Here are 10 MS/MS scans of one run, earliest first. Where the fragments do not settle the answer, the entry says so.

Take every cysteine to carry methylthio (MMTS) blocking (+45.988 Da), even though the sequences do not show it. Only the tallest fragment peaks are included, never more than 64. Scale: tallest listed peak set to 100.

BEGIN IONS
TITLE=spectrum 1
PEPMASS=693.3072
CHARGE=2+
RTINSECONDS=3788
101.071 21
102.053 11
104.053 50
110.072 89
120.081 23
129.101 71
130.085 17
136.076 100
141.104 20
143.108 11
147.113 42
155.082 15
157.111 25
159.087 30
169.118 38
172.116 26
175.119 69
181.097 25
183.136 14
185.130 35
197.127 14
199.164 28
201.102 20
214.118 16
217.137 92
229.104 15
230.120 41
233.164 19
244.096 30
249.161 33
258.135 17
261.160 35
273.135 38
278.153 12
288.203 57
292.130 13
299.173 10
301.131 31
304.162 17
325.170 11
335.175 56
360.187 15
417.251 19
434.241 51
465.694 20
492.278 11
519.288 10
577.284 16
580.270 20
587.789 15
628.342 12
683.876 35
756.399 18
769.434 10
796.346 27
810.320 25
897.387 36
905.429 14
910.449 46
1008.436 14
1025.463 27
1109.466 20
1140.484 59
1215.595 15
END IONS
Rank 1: MLDQTTDFEER at M+1 [secure, 99%]
Intensity explained: 24%; Protein: Smoothelin (SMTN, A0A8V0ZU10)
Peak assignments: y1 175.12, y2 304.16, y4 580.27, y6 796.35, y7 897.39, y8 1025.46, y9 1140.48, y8-NH3 1008.44, a2 217.14, imm. Q 101.07, imm. M 104.05, imm. F 120.08

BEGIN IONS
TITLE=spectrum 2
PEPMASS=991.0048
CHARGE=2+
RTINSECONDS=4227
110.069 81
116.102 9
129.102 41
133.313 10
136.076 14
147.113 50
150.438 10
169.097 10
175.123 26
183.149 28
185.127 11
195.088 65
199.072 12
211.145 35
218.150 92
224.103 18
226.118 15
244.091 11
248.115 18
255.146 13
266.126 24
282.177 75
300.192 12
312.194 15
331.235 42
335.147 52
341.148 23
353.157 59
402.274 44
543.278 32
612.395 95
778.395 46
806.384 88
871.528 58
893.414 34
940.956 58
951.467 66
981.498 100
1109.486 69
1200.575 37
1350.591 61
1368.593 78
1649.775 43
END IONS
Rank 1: HGASPNEISTN[Deamidated]GTTPLAIAK at M+1 [probable, 90%]
Intensity explained: 69%; Protein: Ankyrin-1 (ANK1, A0A8V0Z5F0)
Peak assignments: y1 147.11, y2 218.15, y3 331.24, y4 402.27, y9 871.53, b2 195.09, b3 266.13, b4 353.16, b8 806.38, b9 893.41, b11 1109.49, b14 1368.59, b17 1649.78, y1-H2O 129.10, b3-H2O 248.12, b4-H2O 335.15, b14-H2O 1350.59, prec-H2O++ 981.50, int. PL-CO 183.15, int. LA 185.13, int. PL 211.15, int. NE 244.09, int. TPL 312.19, int. PNE 341.15, imm. H 110.07

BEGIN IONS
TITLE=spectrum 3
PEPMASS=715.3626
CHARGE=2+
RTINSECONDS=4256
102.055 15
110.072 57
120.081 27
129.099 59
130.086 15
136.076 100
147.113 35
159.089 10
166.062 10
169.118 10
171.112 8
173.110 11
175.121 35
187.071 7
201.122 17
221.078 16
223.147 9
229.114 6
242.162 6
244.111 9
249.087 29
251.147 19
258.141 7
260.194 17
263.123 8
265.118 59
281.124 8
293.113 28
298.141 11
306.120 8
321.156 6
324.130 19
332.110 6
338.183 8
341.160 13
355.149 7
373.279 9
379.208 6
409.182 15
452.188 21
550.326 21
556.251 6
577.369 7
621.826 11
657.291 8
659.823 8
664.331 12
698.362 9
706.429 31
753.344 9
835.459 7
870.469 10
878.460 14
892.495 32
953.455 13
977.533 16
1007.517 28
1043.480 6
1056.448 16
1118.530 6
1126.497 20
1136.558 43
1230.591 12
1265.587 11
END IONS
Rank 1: ADHQVGEDGFLLK at M+1 [secure, 99%]
Intensity explained: 27%
Peak assignments: y1 147.11, y2 260.19, y3 373.28, y5 577.37, y8 878.46, y9 977.53, y11++ 621.83, b2 187.07, b3 324.13, b4 452.19, b10 1056.45, y1-NH3 130.09, b3-H2O 306.12, b12-NH3 1265.59, imm. E 102.06, imm. H 110.07, imm. F 120.08

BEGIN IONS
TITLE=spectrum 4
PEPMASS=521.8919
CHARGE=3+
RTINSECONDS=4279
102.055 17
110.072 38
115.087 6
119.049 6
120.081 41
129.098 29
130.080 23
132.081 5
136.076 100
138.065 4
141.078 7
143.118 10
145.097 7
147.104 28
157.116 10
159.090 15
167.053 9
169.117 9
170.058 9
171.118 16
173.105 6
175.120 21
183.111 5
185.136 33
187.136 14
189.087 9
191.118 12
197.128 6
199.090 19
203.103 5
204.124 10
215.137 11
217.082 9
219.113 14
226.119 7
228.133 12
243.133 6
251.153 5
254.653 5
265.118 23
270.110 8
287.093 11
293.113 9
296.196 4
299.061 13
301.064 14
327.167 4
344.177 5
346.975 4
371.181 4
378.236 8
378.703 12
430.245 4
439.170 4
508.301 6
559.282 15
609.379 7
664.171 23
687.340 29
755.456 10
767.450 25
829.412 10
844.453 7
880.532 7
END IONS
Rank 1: unassigned

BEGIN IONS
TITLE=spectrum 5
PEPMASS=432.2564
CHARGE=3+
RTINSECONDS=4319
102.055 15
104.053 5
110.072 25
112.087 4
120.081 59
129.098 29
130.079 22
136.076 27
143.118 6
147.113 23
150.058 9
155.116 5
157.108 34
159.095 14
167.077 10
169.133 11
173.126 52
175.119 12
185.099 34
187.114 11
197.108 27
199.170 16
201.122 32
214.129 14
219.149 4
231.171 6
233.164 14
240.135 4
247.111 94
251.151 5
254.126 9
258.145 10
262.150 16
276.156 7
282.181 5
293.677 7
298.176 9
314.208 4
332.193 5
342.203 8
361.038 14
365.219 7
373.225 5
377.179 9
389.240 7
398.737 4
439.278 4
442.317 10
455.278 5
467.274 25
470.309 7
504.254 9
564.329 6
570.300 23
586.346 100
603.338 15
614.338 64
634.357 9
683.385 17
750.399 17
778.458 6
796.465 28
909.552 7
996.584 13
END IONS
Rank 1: ISPSILLHTGQK at M+1 [secure, 99%]
Intensity explained: 24%
Peak assignments: y1 147.11, y3 332.19, y5 570.30, y6 683.39, y7 796.47, y7++ 398.74, y8 909.55, y8++ 455.28, y9 996.58, y10+++ 365.22, b2 201.12, b3 298.18, y2-NH3 258.15, y7-H2O 778.46, a2 173.13, int. SIL 314.21, imm. H 110.07

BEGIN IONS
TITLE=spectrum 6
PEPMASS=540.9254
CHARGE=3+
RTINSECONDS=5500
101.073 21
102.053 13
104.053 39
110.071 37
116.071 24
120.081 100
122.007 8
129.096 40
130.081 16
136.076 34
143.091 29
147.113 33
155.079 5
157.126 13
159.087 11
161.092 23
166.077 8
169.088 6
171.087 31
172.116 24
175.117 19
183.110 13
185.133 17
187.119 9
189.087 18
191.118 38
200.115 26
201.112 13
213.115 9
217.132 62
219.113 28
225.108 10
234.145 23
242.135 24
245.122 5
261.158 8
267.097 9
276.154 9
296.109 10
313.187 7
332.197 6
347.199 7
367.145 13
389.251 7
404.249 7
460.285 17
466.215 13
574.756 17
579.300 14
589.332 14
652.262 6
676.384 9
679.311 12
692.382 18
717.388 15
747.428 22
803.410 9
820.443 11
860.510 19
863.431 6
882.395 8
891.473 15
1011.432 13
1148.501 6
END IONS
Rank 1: MIQVHELSCEGISK at M+1 [favoured, 75%]
Peak assignments: y1 147.11, y2 234.15, y4 404.25, y8 882.40, y9 1011.43, y10 1148.50, y10++ 574.76, y12-H2O++ 679.31, imm. E 102.05, imm. M 104.05, imm. H 110.07

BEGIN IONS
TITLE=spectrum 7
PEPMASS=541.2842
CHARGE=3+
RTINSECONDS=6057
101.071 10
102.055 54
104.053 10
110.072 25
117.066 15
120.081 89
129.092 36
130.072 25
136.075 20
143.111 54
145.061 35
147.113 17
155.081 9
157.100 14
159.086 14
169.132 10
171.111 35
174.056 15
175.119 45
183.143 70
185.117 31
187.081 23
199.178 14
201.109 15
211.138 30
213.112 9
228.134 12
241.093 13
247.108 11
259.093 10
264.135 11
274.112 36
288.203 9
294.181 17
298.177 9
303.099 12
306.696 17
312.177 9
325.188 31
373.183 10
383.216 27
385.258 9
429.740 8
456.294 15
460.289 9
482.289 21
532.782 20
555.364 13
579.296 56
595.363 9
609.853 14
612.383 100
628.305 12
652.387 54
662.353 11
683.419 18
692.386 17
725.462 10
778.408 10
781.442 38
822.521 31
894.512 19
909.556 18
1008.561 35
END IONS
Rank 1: SGEEPLNLEGLVAHR at M+1 [secure, 99%]
Intensity explained: 29%
Peak assignments: y1 175.12, y2 312.18, y3 383.22, y4 482.29, y5 595.36, y6 652.39, y7 781.44, y8 894.51, y9 1008.56, y11++ 609.85, b2 145.06, a2 117.07, int. PLN 325.19, imm. E 102.06, imm. H 110.07

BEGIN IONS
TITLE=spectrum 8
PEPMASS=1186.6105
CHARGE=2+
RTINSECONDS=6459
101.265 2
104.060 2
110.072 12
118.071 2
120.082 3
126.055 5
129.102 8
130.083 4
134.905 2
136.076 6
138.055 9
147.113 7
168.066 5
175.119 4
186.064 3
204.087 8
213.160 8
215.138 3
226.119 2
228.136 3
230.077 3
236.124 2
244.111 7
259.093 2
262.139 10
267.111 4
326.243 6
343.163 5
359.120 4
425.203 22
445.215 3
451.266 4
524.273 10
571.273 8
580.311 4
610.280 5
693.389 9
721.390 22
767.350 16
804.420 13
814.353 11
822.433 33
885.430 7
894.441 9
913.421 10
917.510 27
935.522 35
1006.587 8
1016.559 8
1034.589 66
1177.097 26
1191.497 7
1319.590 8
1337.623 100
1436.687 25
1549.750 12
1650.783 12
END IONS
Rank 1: VLLEEHTLVPSSALDNEVYDK at M+1 [secure, 99%]
Intensity explained: 78%
Peak assignments: y1 147.11, y2 262.14, y3 425.20, y4 524.27, y6 767.35, y12 1337.62, y13 1436.69, y16++ 894.44, b2 213.16, b3 326.24, b6 721.39, b7 822.43, b8 935.52, b9 1034.59, y1-H2O 129.10, y16-H2O++ 885.43, b7-H2O 804.42, b8-H2O 917.51, a6 693.39, a9 1006.59, prec-H2O++ 1177.10, int. TL 215.14, int. DN 230.08, int. EE 259.09, int. EH 267.11, int. LDN 343.16, int. DNE 359.12, int. HTLV 451.27, int. PSSALD 571.27, imm. H 110.07, imm. Y 136.08

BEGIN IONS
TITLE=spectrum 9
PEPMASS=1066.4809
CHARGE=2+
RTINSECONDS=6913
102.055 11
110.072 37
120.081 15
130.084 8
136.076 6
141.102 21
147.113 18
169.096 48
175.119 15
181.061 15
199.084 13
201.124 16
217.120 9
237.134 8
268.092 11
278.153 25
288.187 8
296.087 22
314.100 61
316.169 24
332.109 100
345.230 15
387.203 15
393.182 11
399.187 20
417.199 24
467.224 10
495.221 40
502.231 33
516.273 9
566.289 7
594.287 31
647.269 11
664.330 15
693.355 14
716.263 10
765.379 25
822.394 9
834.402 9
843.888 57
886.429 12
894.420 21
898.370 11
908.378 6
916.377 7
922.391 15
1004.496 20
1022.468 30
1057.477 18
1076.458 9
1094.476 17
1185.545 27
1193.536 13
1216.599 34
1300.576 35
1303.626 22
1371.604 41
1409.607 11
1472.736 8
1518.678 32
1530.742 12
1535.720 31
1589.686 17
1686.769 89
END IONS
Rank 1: ESDIPAFADYQETAVTDMK at M+1 [secure, 99%]
Intensity explained: 56%; Protein: Acetyltransferase component of pyruvate dehydrogenase complex (DLAT, A0A8V0ZWH3)
Peak assignments: y1 147.11, y2 278.15, y3 393.18, y6 664.33, y7 765.38, y8 894.42, y9 1022.47, y10 1185.55, y11 1300.58, y12 1371.60, y13 1518.68, y15 1686.77, y15++ 843.89, b3 332.11, y1-NH3 130.08, b3-H2O 314.10, a1 102.06, prec-NH3++ 1057.48, int. PA-CO 141.10, int. PA 169.10, int. VT 201.12, int. PAFA 387.20, int. PAFAD 502.23, imm. F 120.08, imm. Y 136.08

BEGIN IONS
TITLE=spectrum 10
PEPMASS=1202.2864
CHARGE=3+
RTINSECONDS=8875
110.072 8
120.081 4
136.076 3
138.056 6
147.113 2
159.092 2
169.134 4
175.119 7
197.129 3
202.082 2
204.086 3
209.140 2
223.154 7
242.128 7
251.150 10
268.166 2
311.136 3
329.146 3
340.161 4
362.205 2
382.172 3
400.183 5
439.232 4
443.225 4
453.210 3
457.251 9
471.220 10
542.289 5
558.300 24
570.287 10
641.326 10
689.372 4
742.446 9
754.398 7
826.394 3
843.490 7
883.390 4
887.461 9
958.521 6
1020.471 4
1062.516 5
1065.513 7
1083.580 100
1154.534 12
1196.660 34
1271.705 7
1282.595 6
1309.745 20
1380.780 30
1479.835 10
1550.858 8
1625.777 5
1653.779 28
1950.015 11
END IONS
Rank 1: GAVHQLCQSLAGANSGLPSGSAAVAILPVTLDTPANR at M+2 [probable, 90%]
Intensity explained: 67%; Protein: Dihydropteridine reductase (QDPR, A0A8V0Y9C4)
Peak assignments: y1 175.12, y4 457.25, y5 558.30, y8 887.46, y10 1083.58, y10++ 542.29, y11 1196.66, y12 1309.75, y13 1380.78, y14 1479.84, b8 883.39, b11 1154.53, b13 1282.60, b17 1653.78, a17 1625.78, int. PV-CO 169.13, int. PV 197.13, int. NS 202.08, int. GLP 268.17, int. PSGS 329.15, int. PSGSA 400.18, int. PSGSAA 471.22, imm. H 110.07

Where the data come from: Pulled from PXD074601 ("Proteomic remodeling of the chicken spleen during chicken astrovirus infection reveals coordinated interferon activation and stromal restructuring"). The biological source of the sample is Gallus gallus. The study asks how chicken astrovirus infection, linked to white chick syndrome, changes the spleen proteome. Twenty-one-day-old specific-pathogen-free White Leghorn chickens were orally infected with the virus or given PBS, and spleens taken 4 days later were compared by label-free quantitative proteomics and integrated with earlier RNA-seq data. Cleaved with trypsin. The instrument used was Q Exactive.